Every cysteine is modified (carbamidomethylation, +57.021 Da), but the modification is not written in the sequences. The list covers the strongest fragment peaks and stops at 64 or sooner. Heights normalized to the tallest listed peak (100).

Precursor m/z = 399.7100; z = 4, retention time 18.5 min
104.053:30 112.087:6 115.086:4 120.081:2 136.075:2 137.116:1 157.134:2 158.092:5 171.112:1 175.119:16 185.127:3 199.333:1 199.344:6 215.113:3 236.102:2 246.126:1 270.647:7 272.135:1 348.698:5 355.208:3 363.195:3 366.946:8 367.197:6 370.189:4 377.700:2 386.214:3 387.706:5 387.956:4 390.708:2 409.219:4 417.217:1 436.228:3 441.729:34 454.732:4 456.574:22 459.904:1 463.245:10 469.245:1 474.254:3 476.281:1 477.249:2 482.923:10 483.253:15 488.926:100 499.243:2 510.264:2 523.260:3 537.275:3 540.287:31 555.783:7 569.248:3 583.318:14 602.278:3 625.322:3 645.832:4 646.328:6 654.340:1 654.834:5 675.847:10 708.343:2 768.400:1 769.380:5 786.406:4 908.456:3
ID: MPTRLDGERPGPNR
Confidence in the match: 90%
Modified residues: none; Molecular formula: C65H110N24O21S; Share of listed intensity explained: 69%; Backbone bonds with an ion: 9 of 13; Neutral mass: 1594.811 Da; Order taken from the database: T3-R4, G7-E8, P10-G11, P12-N13
Peak identities:
104.053 Imm-M
112.087 Imm-R-NH3
158.092 y1-NH3
175.119 y1
270.647 y5²⁺
272.135 y2-NH3
348.698 y6²⁺
355.208 internal PTR
366.946 y13⁴⁺
367.197 y13⁴⁺ 13C
386.214 y3
441.729 y8²⁺
456.574 y12³⁺
488.926 y13³⁺
499.243 y9²⁺
523.260 y5-NH3
540.287 y5
555.783 y10²⁺
583.318 internal PTRLD
625.322 y11-NH3²⁺
675.847 y12-NH3²⁺

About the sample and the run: Organism: Homo sapiens. The sample: strain: HEK293; material: cells; extract: total proteome; method: SILAC labelling; fraction: 03. Proteins were subjected to digestion with trypsin. The technique used to fragment the peptides was HCD.